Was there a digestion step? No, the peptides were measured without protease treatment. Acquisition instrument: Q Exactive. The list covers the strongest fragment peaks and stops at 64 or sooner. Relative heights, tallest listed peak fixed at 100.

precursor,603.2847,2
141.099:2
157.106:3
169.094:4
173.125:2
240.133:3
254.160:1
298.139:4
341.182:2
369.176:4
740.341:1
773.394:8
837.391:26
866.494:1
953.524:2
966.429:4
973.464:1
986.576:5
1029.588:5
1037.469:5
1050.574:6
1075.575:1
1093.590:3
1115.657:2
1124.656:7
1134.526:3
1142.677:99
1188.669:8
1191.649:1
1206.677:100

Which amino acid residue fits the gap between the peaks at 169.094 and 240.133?
The two peaks differ by 71.039; this matches alanine (A), residue mass 71.037.

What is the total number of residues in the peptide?
Peptide length = 11 residues.

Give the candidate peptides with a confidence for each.
APAEPSYRAPM(ox) (prob. 99%)

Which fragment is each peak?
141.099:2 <unassigned>
157.106:3 <unassigned>
169.094:4 <b2>
173.125:2 <unassigned>
240.133:3 <b3>
254.160:1 <unassigned>
298.139:4 <unassigned>
341.182:2 <a4>
369.176:4 <b4>
740.341:1 <y6>
773.394:8 <y7-CH4SO>
837.391:26 <y7>
866.494:1 <unassigned>
953.524:2 <unassigned>
966.429:4 <y8>
973.464:1 <y9-CH4SO>
986.576:5 <unassigned>
1029.588:5 <unassigned>
1037.469:5 <y9>
1050.574:6 <unassigned>
1075.575:1 <unassigned>
1093.590:3 <unassigned>
1115.657:2 <unassigned>
1124.656:7 <unassigned>
1134.526:3 <y10>
1142.677:99 <unassigned>
1188.669:8 <unassigned>
1191.649:1 <unassigned>
1206.677:100 <unassigned>

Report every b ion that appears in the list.
b2, b3 and b4.